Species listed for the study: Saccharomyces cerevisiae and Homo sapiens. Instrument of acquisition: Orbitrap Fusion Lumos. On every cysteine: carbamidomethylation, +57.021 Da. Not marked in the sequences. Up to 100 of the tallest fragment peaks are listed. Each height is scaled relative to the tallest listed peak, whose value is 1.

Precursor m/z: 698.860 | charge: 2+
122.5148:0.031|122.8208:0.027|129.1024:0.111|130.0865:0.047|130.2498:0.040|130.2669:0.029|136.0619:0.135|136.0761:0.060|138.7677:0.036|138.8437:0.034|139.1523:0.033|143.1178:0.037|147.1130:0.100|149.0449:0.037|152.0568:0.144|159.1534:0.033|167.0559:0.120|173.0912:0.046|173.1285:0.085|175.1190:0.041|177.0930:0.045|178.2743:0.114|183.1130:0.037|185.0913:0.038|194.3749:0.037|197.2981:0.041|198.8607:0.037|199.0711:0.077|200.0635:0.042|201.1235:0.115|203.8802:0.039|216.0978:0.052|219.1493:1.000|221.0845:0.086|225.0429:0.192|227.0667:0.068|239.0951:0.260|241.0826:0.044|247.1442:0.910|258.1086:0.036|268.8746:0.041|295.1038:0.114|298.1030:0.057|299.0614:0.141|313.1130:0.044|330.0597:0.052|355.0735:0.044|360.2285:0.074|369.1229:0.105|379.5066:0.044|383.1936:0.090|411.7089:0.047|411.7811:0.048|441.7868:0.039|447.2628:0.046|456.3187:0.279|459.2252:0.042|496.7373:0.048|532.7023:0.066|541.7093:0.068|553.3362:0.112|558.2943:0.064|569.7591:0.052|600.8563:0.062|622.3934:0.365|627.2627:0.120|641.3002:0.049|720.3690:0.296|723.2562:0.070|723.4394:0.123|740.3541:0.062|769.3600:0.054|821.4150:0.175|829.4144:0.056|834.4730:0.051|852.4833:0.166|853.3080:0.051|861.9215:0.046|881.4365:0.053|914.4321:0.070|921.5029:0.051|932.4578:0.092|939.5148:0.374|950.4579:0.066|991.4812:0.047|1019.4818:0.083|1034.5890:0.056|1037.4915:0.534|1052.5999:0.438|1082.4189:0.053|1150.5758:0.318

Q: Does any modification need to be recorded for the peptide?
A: Yes, this peptide has phosphorylation on S8.

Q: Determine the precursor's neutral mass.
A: 1395.705 Da. Working: subtract the proton mass 1.00728 from the m/z, then multiply by 2.

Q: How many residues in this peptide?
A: The peptide is 12 residues long.

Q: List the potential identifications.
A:
1) FVISETPS[Phospho]PVLK (99%)

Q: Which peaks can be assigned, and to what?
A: y1 +K = 147.11; y4 +PVL = 456.32; y6 +PS[Phospho] = 720.37; y7 +T = 821.42; y8 +E = 950.46; y9 +S = 1037.49; y10 +I = 1150.58; b2 +FV = 247.14; b3 +I = 360.23; b4 +S = 447.26; y1-H2O = 129.10; y1-NH3 = 130.09; y6-H3PO4 = 622.39; y7-H3PO4 = 723.44; y8-H3PO4 = 852.48; y8-H2O = 932.46; y9-H3PO4 = 939.51; y9-H2O = 1019.48; y10-H3PO4 = 1052.60; b5-H2O = 558.29; a2 = 219.15; int. IS-CO = 173.13; int. IS-H2O = 183.11; int. IS = 201.12

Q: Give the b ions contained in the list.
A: b2, b3 and b4.

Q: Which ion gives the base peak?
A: The peak at m/z 219.1493 belongs to a2, i.e. the first 2 residues (FV), charge 1+, minus CO.

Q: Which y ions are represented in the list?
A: y1, y4, y6, y7, y8, y9 and y10.